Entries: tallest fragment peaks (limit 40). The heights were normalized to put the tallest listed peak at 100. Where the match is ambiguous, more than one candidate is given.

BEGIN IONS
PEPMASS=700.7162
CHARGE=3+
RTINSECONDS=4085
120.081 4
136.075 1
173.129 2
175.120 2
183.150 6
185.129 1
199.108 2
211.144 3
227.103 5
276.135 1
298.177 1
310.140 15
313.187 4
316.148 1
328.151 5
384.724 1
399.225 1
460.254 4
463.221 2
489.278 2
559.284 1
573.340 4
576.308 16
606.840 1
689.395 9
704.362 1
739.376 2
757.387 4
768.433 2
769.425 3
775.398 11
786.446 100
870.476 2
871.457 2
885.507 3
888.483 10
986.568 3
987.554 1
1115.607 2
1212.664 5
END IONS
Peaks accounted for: 175.120: y1 +R; 489.278: y4 +TVN; 576.308: y5 +S; 689.395: y6 +L; 786.446: y7 +P; 885.507: y8 +V; 986.568: y9 +T; 1115.607: y10 +E; 1212.664: y11 +P; 185.129: b2 +IA; 313.187: b3 +Q; 460.254: b4 +F; 573.340: b5 +L; 775.398: b7 +SD; 888.483: b8 +I; 559.284: y5-NH3; 768.433: y7-H2O; 769.425: y7-NH3; 384.724: y7-H2O^2+; 757.387: b7-H2O; 870.476: b8-H2O; 871.457: b8-NH3; 183.150: int(IP-CO); 199.108: int(PE-CO); 211.144: int(IP); 227.103: int(PE); 276.135: int(QF); 298.177: int(TVP); 310.140: int(PET-H2O); 316.148: int(LSD); 328.151: int(PET); 399.225: int(PLST); 463.221: int(FLSD); 120.081: imm F
Sequence: IAQFLSDIPETVPLSTVNR, probability 0.99
PTMs: none | Molecular formula: C94H154N24O30 | Calculated monoisotopic mass: 2099.1263 Da | Mass error: +0.2 ppm | Explained intensity: 96% | Cleavages seen: 14 of 18 | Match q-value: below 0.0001 | Precursor neutral mass: 2099.127 Da

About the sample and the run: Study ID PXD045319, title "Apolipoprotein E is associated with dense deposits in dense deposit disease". Derived from Homo sapiens. Sample conditions: material: laser-microdissected glomeruli (FFPE kidney biopsy). Proteins were subjected to digestion with trypsin.